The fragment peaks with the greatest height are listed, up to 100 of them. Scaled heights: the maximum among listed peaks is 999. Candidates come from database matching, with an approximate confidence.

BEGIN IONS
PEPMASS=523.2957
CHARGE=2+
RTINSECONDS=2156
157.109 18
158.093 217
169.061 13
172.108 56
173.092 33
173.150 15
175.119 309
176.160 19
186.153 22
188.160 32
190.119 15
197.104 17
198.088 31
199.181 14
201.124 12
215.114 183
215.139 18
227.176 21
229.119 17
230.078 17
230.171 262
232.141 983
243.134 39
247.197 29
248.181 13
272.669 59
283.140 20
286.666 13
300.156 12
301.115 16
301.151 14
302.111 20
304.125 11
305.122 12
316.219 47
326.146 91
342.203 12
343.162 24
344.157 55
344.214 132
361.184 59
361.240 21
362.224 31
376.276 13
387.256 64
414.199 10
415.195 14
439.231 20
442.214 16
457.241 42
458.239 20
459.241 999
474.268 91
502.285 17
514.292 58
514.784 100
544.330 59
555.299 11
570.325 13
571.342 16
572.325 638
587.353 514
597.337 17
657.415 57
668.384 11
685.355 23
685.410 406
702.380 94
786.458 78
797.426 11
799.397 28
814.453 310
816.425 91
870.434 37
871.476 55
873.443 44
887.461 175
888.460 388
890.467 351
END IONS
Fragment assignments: 175.12 is y1+ +R, 232.14 is y2+ +G, 361.18 is y3+ +E, 474.27 is y4+ +L, 587.35 is y5+ +I, 702.38 is y6+ +D, 344.21 is b1+ +(tmt)-N, 459.24 is b2+ +D, 572.33 is b3+ +I, 685.41 is b4+ +L, 814.45 is b5+ +E, 871.48 is b6+ +G, 157.11 is y1-H2O+, 158.09 is y1-NH3+, 215.11 is y2-NH3+, 344.16 is y3-NH3+, 457.24 is y4-NH3+, 570.33 is y5-NH3+, 685.36 is y6-NH3+, 442.21 is b2-NH3+, 555.30 is b3-NH3+, 668.38 is b4-NH3+, 797.43 is b5-NH3+, 316.22 is a1+, 544.33 is a3+, 657.42 is a4+, 786.46 is a5+, 514.29 is parent-H2O++, 514.78 is parent-NH3++, 199.18 is int(IL-CO), 201.12 is int(DI-CO), 215.14 is int(LE-CO), 227.18 is int(IL), 229.12 is int(DI), 243.13 is int(LE), 300.16 is int(LEG), 342.20 is int(DIL), 230.17 is cleaved tag
Interpretation: (tmt)-NDILEGR (prob. 99%)
Chemical formula: C41[13C]4H77N12[15N]O15; Calculated mass: 1044.5767 Da; Error: +0.2 ppm; Matched intensity: 75%; Measured neutral mass: 1044.577 Da

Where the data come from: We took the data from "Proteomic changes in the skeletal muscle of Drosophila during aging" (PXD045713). Sample from Drosophila melanogaster. The digest was prepared with trypsin. MS instrument: Orbitrap Fusion | fragmentation: HCD.